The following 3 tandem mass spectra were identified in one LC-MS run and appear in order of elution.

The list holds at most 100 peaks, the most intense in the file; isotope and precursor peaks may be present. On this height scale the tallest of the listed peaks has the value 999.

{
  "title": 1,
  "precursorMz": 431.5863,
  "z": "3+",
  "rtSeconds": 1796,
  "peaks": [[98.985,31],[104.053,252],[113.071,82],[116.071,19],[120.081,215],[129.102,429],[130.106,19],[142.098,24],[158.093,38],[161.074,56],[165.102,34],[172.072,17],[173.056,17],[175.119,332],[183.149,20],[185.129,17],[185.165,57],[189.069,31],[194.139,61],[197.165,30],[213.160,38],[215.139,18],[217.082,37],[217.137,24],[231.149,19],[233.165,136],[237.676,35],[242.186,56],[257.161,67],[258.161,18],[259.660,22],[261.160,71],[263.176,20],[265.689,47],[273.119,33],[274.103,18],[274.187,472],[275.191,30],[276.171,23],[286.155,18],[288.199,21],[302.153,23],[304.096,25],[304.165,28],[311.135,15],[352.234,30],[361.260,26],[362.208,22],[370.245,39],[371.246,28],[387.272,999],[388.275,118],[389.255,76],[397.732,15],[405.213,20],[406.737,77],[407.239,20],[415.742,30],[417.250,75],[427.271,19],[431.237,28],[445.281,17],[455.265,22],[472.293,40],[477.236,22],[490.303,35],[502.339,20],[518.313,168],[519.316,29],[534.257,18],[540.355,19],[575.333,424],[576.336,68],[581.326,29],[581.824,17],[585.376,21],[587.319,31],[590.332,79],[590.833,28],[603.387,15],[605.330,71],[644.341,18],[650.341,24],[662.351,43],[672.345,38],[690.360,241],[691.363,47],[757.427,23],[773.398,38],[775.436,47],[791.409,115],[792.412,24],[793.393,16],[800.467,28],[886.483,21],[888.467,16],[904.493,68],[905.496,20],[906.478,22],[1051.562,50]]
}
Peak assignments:
ion	m/z
y1	175.12
y2	274.19
y3	387.27
y3++	194.14
y4	518.31
y4++	259.66
y5	575.33
y6	690.36
y7	791.41
y8	904.49
y9	1051.56
y10++	590.33
b2	242.19
b3	389.26
b4	502.34
b5	603.39
b7	775.44
b8	906.48
y1-NH3	158.09
y2-NH3	257.16
y3-NH3	370.25
y6-H2O	672.35
y7-H2O	773.40
y8-H2O	886.48
y10-H2O++	581.33
b5-H2O	585.38
b7-H2O	757.43
b8-H2O	888.47
a3	361.26
internal GM-CO	161.07
internal DG	173.06
internal LV-CO	185.17
internal GM	189.07
internal LV	213.16
internal LT	215.14
internal TD	217.08
internal FL-CO	233.17
internal FL	261.16
internal TDG	274.10
internal KF	276.17
internal GML	302.15
internal DGM	304.10
internal FLT	362.21
internal FLTD	477.24
internal KFLT	490.30
imm. M	104.05
imm. F	120.08
y2 isotope	275.19
y3 isotope	388.28
y4 isotope	519.32
y5 isotope	576.34
y10-H2O++ isotope	581.82
y10++ isotope	590.83
y6 isotope	691.36
y7 isotope	792.41
y8 isotope	905.50
Proposed peptide: IKFLTDGMLVR - 99%
Cleavages seen: 10 of 10; Measured neutral mass: 1291.737 Da

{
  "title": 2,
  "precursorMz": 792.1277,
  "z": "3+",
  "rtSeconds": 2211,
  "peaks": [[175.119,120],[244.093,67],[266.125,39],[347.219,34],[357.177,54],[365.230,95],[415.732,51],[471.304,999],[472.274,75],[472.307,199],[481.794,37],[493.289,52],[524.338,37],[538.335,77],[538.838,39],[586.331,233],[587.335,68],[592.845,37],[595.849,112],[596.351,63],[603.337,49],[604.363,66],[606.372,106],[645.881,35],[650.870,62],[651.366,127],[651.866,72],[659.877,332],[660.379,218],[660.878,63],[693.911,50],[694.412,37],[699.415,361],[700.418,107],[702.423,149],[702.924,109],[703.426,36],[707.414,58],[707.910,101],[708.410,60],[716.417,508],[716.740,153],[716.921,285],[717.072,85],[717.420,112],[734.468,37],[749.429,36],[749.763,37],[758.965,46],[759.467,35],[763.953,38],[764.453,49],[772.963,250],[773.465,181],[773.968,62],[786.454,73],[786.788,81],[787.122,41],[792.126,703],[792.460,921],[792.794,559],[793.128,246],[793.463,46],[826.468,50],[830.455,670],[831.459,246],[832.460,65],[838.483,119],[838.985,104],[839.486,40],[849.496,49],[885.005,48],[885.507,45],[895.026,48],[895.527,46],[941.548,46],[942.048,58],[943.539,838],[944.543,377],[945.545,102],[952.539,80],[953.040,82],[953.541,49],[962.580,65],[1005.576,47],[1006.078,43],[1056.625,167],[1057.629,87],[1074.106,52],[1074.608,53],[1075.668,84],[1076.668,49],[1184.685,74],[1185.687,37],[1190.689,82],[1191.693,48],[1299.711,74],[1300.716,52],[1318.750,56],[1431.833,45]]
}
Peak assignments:
ion	m/z
y1	175.12
y4	471.30
y5	586.33
y6	699.42
y7	830.46
y7++	415.73
y8	943.54
y8++	472.27
y9	1056.63
y10	1184.69
y10++	592.85
y11	1299.71
y15++	885.01
y16++	941.55
y17++	1005.58
y18++	1074.11
y19+++	749.43
b3	365.23
b4	493.29
b5	606.37
b6	734.47
b7	849.50
b8	962.58
b8++	481.79
b9	1075.67
b9++	538.34
b10	1190.69
b10++	595.85
b11	1318.75
b11++	659.88
b12	1431.83
b12++	716.42
b13++	772.96
b14++	838.48
b15++	895.03
b16++	952.54
b3-H2O	347.22
b11-H2O++	650.87
b11-NH3++	651.37
b12-H2O++	707.41
b12-NH3++	707.91
b13-H2O++	763.95
b13-NH3++	764.45
precursor-NH3+++	786.45
precursor+++	792.13
internal DQ	244.09
internal HQ	266.13
internal LDQ	357.18
y4 isotope	472.31
b9++ isotope	538.84
y5 isotope	587.34
b10++ isotope	596.35
b11-NH3++ isotope	651.87
b11++ isotope	660.38
b11++ 2nd isotope	660.88
y6 isotope	700.42
b12-NH3++ isotope	708.41
b12++ isotope	716.92
b12++ 2nd isotope	717.42
y19+++ isotope	749.76
b13++ isotope	773.47
b13++ 2nd isotope	773.97
precursor-NH3+++ isotope	786.79
precursor-NH3+++ 2nd isotope	787.12
precursor+++ isotope	792.46
precursor+++ 2nd isotope	792.79
precursor+++ 3rd isotope	793.13
y7 isotope	831.46
y7 2nd isotope	832.46
b14++ isotope	838.99
b14++ 2nd isotope	839.49
y15++ isotope	885.51
b15++ isotope	895.53
y16++ isotope	942.05
y8 isotope	944.54
y8 2nd isotope	945.55
b16++ isotope	953.04
b16++ 2nd isotope	953.54
y17++ isotope	1006.08
y9 isotope	1057.63
y18++ isotope	1074.61
b9 isotope	1076.67
y10 isotope	1185.69
b10 isotope	1191.69
y11 isotope	1300.72
Proposed peptide: KVHQLKDLLDQILMLDPAKR - 99%
Cleavages seen: 17 of 19; Measured neutral mass: 2373.361 Da

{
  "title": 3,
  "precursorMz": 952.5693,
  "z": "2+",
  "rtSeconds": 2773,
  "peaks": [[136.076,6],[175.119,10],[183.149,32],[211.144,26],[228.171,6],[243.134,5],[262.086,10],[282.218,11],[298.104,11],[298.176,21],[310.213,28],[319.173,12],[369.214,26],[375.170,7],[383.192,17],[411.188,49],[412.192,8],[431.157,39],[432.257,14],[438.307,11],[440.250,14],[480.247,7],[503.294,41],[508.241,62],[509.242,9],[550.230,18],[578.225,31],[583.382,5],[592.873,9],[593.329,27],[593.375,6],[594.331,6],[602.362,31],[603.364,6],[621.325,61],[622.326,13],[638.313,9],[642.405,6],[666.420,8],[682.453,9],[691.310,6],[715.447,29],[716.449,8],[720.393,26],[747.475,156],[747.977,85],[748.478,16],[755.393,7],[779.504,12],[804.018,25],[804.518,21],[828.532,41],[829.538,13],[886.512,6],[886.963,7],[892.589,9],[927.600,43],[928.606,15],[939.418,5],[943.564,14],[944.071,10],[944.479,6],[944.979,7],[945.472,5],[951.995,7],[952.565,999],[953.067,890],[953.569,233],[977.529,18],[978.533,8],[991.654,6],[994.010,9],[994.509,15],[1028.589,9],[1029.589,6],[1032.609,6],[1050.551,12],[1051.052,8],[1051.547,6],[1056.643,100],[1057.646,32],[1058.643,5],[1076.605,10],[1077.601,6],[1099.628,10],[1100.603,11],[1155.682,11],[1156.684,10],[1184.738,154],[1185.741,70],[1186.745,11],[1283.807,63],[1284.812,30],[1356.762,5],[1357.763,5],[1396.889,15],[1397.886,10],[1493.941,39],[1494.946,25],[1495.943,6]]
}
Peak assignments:
ion	m/z
y1	175.12
y3	319.17
y4	432.26
y5	503.29
y6	602.36
y7	715.45
y8	828.53
y9	927.60
y10	1056.64
y11	1184.74
y11++	592.87
y12	1283.81
y12++	642.41
y13	1396.89
y14	1493.94
y14++	747.48
y15++	804.02
b3	298.10
b4	411.19
b5	508.24
b6	621.33
b7	720.39
b9	977.53
b10	1076.61
a4	383.19
a5	480.25
a6	593.33
precursor-H2O++	943.56
precursor++	952.57
internal LP-CO	183.15
internal LP	211.14
internal VK	228.17
internal EL	243.13
internal PLV	310.21
internal PLVK	438.31
internal PLVKEV	666.42
b4 isotope	412.19
b5 isotope	509.24
y11++ isotope	593.38
a6 isotope	594.33
y6 isotope	603.36
b6 isotope	622.33
y7 isotope	716.45
y14++ isotope	747.98
y14++ 2nd isotope	748.48
y15++ isotope	804.52
y8 isotope	829.54
y9 isotope	928.61
precursor-H2O++ isotope	944.07
precursor++ isotope	953.07
precursor++ 2nd isotope	953.57
b9 isotope	978.53
y10 isotope	1057.65
y10 2nd isotope	1058.64
b10 isotope	1077.60
y11 isotope	1185.74
y11 2nd isotope	1186.75
y12 isotope	1284.81
y13 isotope	1397.89
y14 isotope	1494.95
y14 2nd isotope	1495.94
Proposed peptide: (pyro)-QGELPLVKEVLLVALGSR - 99%
Cleavages seen: 14 of 17; Measured neutral mass: 1903.124 Da

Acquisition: The specimen is from Homo sapiens. Proteolysis: trypsin. Precursor fragmentation: HCD.